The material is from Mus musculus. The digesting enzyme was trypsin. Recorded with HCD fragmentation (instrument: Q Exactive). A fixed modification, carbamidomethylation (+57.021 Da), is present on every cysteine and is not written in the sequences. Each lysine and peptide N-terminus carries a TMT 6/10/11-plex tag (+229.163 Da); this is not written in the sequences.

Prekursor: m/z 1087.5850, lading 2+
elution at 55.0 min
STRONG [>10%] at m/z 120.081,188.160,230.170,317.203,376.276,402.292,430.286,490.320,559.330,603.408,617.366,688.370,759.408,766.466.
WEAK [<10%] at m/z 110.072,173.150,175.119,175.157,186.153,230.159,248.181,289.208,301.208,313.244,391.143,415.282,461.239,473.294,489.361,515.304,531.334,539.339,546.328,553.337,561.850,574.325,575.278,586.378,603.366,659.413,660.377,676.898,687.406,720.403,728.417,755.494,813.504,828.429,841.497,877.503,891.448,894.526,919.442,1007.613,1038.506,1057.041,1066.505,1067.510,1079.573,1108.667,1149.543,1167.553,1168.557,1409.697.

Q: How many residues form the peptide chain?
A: Peptide length = 14 residues.

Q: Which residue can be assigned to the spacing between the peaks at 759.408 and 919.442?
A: The interval measures 160.034 and matches cysteine (C) with carbamidomethylation, residue mass 160.031.

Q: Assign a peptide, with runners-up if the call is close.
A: SIEEACFTLQYLNK
Confidence: near certain, 99%

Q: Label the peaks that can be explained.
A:
  376.276 y1 +K
  490.320 y2 +N
  603.408 y3 +L
  766.466 y4 +Y
  894.526 y5 +Q
  1007.613 y6 +L
  1108.667 y7 +T
  317.203 b1 +S
  430.286 b2 +I
  559.330 b3 +E
  688.370 b4 +E
  759.408 b5 +A
  919.442 b6 +C
  1066.505 b7 +F
  1167.553 b8 +T
  473.294 y2-17
  586.378 y3-17
  877.503 y5-17
  546.328 y7-17(2+)
  1149.543 b8-18
  289.208 a1
  402.292 a2
  531.334 a3
  660.377 a4
  891.448 a6
  120.081 Imm-F
  230.170 whole tag
  1067.510 b7+i
  1168.557 b8+i

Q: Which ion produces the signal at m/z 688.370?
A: The m/z 688.370 peak is b4, meaning the first 4 residues (SIEE), charge 1+.

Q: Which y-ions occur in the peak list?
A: y1, y2, y3, y4, y5, y6 and y7.

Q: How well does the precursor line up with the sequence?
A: Theoretical m/z = 1087.5820, thus error = +2.7 ppm.

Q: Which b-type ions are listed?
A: b1, b2, b3, b4, b5, b6, b7 and b8.